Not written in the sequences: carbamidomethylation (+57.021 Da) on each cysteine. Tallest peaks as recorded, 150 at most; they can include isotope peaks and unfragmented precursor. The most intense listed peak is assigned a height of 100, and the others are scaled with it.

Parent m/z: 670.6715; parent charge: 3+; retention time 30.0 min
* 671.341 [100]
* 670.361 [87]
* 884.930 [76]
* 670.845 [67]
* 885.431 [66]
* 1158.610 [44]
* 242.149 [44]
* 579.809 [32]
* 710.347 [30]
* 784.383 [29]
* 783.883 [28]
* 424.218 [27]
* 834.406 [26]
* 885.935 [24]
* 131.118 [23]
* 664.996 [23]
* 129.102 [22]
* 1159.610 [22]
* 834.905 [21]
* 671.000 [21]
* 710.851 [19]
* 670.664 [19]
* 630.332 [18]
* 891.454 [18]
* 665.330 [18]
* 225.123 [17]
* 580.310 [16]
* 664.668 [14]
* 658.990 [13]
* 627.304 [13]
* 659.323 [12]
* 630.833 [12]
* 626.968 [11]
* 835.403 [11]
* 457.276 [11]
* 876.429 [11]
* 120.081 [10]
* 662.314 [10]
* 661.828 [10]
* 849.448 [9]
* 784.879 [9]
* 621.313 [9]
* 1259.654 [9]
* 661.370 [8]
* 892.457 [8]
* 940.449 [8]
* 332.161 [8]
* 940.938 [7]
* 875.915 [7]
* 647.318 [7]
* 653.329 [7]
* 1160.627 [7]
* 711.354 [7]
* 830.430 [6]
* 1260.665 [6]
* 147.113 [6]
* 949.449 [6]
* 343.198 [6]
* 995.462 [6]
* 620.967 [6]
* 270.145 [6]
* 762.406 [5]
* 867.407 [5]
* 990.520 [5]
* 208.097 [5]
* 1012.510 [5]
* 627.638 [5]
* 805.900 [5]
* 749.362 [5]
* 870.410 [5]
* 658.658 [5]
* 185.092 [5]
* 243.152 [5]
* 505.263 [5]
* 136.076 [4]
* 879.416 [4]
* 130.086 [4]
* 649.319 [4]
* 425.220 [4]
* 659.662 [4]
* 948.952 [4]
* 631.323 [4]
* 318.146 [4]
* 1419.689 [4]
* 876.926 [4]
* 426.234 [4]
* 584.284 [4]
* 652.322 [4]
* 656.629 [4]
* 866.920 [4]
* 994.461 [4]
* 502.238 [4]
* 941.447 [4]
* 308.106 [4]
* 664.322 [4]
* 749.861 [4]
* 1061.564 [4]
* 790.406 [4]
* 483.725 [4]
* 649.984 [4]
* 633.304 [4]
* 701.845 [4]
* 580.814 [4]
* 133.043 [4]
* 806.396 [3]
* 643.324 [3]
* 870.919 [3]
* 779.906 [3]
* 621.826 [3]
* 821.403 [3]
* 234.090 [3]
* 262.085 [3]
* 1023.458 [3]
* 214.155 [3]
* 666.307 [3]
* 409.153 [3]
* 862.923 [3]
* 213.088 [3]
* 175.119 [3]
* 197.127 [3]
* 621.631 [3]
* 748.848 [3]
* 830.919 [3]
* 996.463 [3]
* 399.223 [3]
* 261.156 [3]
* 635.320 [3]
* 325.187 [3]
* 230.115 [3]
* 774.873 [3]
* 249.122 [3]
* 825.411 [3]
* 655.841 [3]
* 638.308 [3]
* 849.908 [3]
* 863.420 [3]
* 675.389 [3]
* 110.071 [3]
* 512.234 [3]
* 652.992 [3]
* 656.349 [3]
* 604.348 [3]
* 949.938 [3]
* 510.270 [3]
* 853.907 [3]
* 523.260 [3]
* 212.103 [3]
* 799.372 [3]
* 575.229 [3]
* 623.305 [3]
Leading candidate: LQTTFCTPAVTERPSSSK
Probability correct: 0.99
Modified residues: only the fixed ones
Chemical formula: C85H140N24O30S
Error: +1.9 ppm
What each peak is:
147.113	y1
505.263	y5
790.406	y7
891.454	y8
990.520	y9
1061.564	y10
1158.610	y11
579.809	y11++
1259.654	y12
630.332	y12++
1419.689	y13
710.347	y13++
783.883	y14++
834.406	y15++
884.930	y16++
948.952	y17++
242.149	b2
343.198	b3
949.449	b8
129.102	y1-H2O
130.086	y1-NH3
774.873	y14-H2O++
940.449	y17-NH3++
225.123	b2-NH3
325.187	b3-H2O
426.234	b4-H2O
214.155	a2
664.668	parent-H2O+++
664.996	parent-NH3+++
185.092	int. PS
212.103	int. QT-H2O
230.115	int. QT
234.090	int. CT-CO
249.122	int. TF
262.085	int. CT
270.145	int. TPA
308.106	int. FC
409.153	int. TFC
120.081	imm(F)
133.043	imm(C(cam))
243.152	b2 M+1
580.310	y11++ M+1
580.814	y11++ M+2
630.833	y12++ M+1
665.330	parent-NH3+++ M+1
710.851	y13++ M+1
711.354	y13++ M+2
784.383	y14++ M+1
784.879	y14++ M+2
834.905	y15++ M+1
835.403	y15++ M+2
885.431	y16++ M+1
885.935	y16++ M+2
892.457	y8 M+1
1159.610	y11 M+1
1260.665	y12 M+1

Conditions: The fragmentation method was HCD. These are synthetic peptides, not a digest.